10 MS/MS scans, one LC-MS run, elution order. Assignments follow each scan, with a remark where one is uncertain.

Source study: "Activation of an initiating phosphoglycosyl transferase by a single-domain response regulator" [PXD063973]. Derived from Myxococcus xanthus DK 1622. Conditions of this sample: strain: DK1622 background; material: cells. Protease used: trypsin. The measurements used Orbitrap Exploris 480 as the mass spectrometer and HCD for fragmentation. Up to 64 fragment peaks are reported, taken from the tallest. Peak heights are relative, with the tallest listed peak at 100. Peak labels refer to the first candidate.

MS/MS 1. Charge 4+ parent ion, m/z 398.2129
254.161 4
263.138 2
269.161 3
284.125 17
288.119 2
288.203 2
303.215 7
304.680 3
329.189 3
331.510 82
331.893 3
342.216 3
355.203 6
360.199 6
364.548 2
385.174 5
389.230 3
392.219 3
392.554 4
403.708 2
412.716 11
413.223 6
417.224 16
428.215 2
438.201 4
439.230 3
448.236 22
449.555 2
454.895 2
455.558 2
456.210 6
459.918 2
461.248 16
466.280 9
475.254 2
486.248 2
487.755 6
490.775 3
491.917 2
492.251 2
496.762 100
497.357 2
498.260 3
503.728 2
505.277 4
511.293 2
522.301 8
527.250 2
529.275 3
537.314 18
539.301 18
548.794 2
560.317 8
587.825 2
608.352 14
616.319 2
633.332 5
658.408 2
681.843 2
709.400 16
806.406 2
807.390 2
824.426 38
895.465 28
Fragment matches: no ion series assigned
Putative IDs: unidentified
A peptide near this m/z would explain some peaks: TVPADTAAYKR/3 at m/z 398.21, with y2 303.215, y3 466.280, y4 537.314, y5 608.352, y6 709.400, y7 824.426, y8 895.465

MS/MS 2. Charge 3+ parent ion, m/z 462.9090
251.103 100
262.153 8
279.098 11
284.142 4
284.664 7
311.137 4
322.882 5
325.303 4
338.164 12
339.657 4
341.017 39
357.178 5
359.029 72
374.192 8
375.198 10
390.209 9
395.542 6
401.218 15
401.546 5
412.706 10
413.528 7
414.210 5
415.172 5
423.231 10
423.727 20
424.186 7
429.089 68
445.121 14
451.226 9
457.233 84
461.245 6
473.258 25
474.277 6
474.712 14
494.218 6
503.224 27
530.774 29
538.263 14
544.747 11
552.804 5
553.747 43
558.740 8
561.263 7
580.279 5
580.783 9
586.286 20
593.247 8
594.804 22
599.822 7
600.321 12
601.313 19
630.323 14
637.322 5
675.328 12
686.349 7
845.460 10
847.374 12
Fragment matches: no ion series assigned
Putative IDs: unknown

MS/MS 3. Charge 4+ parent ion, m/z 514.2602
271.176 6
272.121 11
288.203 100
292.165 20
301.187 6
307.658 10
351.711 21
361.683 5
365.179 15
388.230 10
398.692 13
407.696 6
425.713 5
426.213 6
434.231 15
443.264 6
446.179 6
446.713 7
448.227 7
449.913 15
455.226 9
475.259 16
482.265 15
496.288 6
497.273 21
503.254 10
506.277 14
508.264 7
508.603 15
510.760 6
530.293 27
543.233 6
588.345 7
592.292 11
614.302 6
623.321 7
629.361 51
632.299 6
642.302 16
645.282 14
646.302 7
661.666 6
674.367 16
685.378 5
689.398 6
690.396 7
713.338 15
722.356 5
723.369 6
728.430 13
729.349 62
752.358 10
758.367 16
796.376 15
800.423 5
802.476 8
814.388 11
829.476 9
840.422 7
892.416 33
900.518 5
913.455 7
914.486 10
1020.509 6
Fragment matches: no ion series assigned
Putative IDs: no peptide assigned
A peptide near this m/z would explain some peaks: C[Carbamidomethyl]REPVATVVSAAGPK/3 at m/z 514.61, with y3 301.187, y5 443.264, b3 446.179, y6 530.293, b4 543.233, y7 629.361, b5 642.302, b6 713.338, y8 728.430, b7 814.388, y9 829.476, y10 900.518, b8 913.455

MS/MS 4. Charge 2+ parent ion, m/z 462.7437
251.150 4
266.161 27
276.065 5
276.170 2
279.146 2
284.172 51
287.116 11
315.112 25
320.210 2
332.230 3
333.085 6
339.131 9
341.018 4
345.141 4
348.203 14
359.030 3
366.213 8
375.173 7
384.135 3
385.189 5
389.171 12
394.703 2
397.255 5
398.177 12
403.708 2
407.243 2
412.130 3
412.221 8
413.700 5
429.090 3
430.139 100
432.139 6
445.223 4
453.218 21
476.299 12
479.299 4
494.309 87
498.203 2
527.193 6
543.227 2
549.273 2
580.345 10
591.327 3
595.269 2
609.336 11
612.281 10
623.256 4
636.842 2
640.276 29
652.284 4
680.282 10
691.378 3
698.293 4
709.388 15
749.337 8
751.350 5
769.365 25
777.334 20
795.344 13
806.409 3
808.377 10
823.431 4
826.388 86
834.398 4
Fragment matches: no ion series assigned
Putative IDs: not identified

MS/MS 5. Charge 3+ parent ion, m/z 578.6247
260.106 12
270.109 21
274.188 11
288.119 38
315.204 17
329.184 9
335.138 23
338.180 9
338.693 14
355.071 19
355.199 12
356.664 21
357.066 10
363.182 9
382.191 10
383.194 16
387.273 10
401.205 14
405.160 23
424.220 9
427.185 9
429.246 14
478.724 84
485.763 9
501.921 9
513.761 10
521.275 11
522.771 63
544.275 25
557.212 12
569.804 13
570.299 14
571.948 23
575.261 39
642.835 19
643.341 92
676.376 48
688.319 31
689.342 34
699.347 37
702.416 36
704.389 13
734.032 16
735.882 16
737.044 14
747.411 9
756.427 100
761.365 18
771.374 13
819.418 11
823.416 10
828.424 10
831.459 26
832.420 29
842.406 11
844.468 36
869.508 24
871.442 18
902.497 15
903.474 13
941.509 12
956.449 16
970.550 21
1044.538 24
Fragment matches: {"y2": 274.188, "y3": 387.273, "y6": 702.416, "y7": 831.459, "y8": 902.497, "y13-H2O++": 643.341}
Putative IDs:
  QSGGTSVSGAAESDLLVR | 65%
  another sequence or form | 35%
Apparently also in the isolation window: GETLLVDNPAK/2 at m/z 578.81, with b3 288.119, y3 315.204, b4 401.205, y4 429.246, y5 544.275, y7 756.427, y8 869.508

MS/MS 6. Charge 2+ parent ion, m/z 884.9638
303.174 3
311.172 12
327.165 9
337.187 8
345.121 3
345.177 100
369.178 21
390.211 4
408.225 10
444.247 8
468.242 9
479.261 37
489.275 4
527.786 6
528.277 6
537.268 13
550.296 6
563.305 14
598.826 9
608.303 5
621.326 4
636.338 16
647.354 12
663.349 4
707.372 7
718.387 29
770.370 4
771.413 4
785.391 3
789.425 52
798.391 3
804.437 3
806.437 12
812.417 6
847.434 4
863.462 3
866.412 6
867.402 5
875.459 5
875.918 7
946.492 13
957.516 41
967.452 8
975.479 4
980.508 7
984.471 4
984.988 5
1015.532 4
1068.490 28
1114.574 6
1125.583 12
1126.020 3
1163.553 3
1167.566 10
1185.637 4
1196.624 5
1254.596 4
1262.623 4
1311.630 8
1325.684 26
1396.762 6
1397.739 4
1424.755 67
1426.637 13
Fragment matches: no ion series assigned
Putative IDs: unidentified

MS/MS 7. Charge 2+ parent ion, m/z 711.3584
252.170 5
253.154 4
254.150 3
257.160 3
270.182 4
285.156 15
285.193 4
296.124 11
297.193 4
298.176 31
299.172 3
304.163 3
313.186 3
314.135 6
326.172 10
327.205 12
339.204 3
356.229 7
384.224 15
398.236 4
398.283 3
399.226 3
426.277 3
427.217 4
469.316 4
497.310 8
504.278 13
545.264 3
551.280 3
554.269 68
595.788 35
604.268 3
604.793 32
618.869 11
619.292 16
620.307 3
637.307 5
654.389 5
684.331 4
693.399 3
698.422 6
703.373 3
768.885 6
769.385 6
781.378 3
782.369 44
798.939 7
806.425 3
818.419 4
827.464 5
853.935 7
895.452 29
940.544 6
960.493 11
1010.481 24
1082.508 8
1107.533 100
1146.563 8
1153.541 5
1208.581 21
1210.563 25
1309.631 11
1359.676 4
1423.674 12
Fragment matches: no ion series assigned
Putative IDs: not identified
A peptide near this m/z would explain some peaks: LVGGVAVINVGAATETEM[Oxidation]KEK/3 at m/z 711.38, with b3 270.182, b4 327.205, b6 497.310, y6 781.378, y9 1082.508, y10 1153.541, y11 1210.563, y12 1309.631, y13 1423.674

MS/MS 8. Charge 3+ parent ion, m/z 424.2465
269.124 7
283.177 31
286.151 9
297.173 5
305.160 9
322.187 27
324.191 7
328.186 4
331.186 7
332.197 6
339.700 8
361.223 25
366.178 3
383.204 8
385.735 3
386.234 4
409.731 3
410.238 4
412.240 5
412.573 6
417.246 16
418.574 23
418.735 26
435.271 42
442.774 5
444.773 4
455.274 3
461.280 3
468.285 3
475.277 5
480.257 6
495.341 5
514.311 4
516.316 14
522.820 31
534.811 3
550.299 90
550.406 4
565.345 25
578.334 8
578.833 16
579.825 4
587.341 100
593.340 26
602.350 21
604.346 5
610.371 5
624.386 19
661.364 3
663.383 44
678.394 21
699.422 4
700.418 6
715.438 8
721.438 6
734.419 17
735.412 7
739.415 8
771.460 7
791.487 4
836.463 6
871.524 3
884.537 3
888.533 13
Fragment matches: no ion series assigned
Putative IDs: not identified

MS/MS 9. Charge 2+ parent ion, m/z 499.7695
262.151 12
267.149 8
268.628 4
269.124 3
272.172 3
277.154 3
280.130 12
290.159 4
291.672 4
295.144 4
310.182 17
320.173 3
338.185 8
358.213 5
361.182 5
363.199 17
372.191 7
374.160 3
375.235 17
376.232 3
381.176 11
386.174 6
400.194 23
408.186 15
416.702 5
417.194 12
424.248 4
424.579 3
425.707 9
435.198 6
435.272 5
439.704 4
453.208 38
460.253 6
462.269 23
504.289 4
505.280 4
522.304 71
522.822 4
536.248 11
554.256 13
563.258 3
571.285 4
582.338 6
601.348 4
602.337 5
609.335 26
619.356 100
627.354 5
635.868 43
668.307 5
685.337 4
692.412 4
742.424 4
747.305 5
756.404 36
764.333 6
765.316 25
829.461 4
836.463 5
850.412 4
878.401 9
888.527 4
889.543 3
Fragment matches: no ion series assigned
Putative IDs: unidentified

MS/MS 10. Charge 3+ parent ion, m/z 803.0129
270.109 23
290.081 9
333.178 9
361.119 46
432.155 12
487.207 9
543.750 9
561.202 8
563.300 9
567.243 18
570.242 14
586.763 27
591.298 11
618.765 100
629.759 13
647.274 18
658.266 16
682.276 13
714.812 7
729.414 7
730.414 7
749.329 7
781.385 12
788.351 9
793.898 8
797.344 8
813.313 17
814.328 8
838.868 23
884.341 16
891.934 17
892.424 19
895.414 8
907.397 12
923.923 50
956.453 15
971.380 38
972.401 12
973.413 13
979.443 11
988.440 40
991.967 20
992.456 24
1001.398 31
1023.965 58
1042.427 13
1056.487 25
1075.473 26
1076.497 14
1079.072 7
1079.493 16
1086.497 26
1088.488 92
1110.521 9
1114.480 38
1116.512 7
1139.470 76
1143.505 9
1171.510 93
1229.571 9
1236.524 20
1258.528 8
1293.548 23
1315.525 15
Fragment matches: no ion series assigned
Putative IDs: not identified